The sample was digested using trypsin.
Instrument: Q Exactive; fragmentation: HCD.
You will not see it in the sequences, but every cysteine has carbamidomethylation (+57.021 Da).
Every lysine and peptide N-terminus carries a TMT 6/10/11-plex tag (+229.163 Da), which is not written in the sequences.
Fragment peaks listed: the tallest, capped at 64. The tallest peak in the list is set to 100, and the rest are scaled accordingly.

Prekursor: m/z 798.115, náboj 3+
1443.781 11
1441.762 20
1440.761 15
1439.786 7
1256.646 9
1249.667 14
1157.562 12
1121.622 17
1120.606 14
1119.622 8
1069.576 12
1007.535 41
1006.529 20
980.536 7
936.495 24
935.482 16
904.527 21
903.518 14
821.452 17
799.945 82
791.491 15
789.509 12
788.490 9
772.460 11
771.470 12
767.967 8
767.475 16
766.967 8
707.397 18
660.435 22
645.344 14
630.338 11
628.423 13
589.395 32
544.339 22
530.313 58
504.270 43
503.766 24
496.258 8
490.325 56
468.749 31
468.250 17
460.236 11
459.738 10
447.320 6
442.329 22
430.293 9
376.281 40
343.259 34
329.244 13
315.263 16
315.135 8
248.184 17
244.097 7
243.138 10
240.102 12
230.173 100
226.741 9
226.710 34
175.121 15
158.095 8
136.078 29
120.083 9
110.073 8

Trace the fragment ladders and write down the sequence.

Charge 3+ and m/z 798.115 put the neutral mass of the precursor at 2391.323 Da.

Here is the y series, read from the C-terminus and starting from water plus a proton (19.018):
y1 376.281: +357.263 = K(+229.16)
y2 490.325: +114.044 = N
y3 589.395: +99.070 = V
y4 660.435: +71.040 = A
y5 788.490: +128.055 = Q
y6 903.518: +115.028 = D
How far from the last y ion to MH+? 1488.81 = an unassigned stretch

From a start of one proton (1.007), the b ions read from the N-terminal end:
b1 329.244: +328.237 = V with the terminal +229.16
b2 430.293: +101.049 = T
b3 544.339: +114.046 = N
b4 707.397: +163.058 = Y
b5 821.452: +114.055 = N
b6 935.482: +114.030 = N
b7 1006.529: +71.047 = A
b8 1119.622: +113.093 = L/I

b 1119.622 plus y 903.518 differs from the neutral mass plus two protons by 370.20 = an unassigned stretch

Partial sequence: VTNYNNAL<370.20>DQAVNK. L = Leu or Ile.

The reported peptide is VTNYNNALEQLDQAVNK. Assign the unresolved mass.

370.20 = EQL (calculated 370.185)
Whole peptide: calculated 2391.280 Da, measured 2391.323.

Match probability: 0.99
Peaks accounted for:
136.08,Y immonium
230.17,tag ion
315.14,int DQA
329.24,b1
376.28,y1
430.29,b2
490.33,y2
544.34,b3
589.40,y3
660.44,y4
707.40,b4
771.47,y5-NH3
788.49,y5
821.45,b5
903.52,y6
935.48,b6
1006.53,b7
1119.62,b8